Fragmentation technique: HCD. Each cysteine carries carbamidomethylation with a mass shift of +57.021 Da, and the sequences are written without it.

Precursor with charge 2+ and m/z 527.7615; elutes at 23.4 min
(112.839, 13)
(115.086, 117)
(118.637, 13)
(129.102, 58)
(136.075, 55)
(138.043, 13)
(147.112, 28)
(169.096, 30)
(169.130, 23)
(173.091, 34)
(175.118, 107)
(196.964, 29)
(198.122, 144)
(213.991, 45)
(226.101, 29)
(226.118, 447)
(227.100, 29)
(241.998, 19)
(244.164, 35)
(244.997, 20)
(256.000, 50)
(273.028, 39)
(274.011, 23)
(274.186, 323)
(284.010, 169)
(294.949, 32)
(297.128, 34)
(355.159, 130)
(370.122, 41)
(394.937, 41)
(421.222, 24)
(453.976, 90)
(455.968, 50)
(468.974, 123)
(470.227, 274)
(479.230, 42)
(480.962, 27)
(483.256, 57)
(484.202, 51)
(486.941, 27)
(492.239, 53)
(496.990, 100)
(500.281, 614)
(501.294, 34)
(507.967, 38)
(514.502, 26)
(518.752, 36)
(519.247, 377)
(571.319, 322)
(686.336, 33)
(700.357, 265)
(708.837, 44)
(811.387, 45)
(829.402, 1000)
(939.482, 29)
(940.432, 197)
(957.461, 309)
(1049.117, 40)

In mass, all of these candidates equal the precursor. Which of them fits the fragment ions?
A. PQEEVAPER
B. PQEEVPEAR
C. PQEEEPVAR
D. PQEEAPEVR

Option: D; peptide: PQEEAPEVR.

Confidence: 99%
Peak annotations: 829.402 (y7), 500.281 (y4), 226.118 (b2), 519.247 (precursor-NH3²⁺), 274.186 (y2), 571.319 (y5), 957.461 (y8), 470.227 (y8-H2O²⁺), 700.357 (y6), 940.432 (y8-NH3), 198.122 (a2), 355.159 (b3), 175.118 (y1), 483.256 (y4-NH3), 484.202 (b4), 811.387 (y7-H2O), 479.230 (y8²⁺), 518.752 (precursor-H2O²⁺), 169.096 (int(AP)), 227.100 (int(PE))